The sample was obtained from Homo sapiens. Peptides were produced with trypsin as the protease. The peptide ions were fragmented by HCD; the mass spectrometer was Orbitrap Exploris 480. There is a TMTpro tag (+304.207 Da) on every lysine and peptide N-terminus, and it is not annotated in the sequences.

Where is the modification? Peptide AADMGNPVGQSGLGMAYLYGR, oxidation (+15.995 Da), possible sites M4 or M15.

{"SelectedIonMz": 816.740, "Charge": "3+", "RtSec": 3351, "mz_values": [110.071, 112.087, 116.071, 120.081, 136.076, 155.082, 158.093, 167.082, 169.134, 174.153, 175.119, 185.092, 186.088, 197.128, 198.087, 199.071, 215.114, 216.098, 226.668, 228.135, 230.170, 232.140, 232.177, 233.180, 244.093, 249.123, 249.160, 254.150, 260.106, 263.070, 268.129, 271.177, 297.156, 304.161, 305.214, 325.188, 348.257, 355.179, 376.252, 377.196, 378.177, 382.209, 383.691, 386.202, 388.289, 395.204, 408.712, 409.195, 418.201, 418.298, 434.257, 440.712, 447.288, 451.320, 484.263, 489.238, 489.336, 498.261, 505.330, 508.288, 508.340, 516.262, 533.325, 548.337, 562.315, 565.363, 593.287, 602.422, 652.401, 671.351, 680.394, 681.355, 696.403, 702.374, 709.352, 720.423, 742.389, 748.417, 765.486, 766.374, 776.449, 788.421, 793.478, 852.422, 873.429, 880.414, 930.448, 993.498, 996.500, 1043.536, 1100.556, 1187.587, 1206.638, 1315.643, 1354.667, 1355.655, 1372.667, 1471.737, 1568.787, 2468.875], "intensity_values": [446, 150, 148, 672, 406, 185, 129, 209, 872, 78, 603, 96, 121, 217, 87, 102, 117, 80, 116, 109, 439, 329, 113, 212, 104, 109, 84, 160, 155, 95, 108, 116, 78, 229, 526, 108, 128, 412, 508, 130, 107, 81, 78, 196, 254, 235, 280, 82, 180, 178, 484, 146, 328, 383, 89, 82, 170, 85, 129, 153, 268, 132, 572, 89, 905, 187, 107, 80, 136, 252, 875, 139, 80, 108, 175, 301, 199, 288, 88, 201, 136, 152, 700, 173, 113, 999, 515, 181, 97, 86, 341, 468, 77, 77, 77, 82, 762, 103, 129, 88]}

b6 at 880.414, y8 at 930.448 and y11 at 1187.587 will fit M4 but will not fit M15. The modification is on M4: AADM[+15.9949]GNPVGQSGLGMAYLYGR.

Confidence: firm
Fragment matches:
* 112.087 = immonium R-17
* 136.076 = immonium Y
* 158.093 = y1-17
* 175.119 = y1
* 215.114 = y2-17
* 228.135 = int. GLG
* 232.140 = y2
* 254.150 = int. PVG
* 260.106 = int. GMA
* 305.214 = tag ion
* 348.257 = a1
* 376.252 = b1
* 377.196 = y3-18
* 378.177 = y3-17
* 382.209 = int. PVGQ
* 386.202 = int. QSGL
* 395.204 = y3
* 447.288 = b2
* 508.288 = y4
* 562.315 = b3
* 671.351 = y5
* 681.355 = a4
* 702.374 = b5-64
* 709.352 = b4
* 742.389 = y6
* 766.374 = b5
* 852.422 = a6
* 873.429 = y7
* 880.414 = b6
* 930.448 = y8
* 1043.536 = y9
* 1100.556 = y10
* 1187.587 = y11
* 1315.643 = y12
* 1354.667 = y13-18
* 1372.667 = y13
* 1471.737 = y14
* 1568.787 = y15